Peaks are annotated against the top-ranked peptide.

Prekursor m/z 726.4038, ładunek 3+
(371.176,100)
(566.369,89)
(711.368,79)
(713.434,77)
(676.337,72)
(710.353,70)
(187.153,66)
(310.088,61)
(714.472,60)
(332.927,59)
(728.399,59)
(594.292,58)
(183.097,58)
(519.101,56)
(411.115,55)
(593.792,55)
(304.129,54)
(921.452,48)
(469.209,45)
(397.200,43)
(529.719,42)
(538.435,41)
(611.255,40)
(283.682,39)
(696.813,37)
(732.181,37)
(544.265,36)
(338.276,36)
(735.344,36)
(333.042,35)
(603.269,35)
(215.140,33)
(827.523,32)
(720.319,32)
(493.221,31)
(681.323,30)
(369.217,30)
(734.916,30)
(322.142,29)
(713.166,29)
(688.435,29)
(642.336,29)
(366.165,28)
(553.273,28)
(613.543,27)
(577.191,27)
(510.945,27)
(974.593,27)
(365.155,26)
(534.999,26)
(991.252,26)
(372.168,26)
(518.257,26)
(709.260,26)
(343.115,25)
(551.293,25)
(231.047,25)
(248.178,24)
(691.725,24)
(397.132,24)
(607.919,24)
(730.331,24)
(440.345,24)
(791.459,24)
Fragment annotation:
ion	m/z
y5	566.369
y5^2	283.682
y6 +F	713.434
b9	921.452
Call: C(cam)PVPEIPGAPSVFIFPPKPK (prob. 60%)
Precursor neutral mass: 2176.190 Da

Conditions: The enzyme used for digestion was trypsin.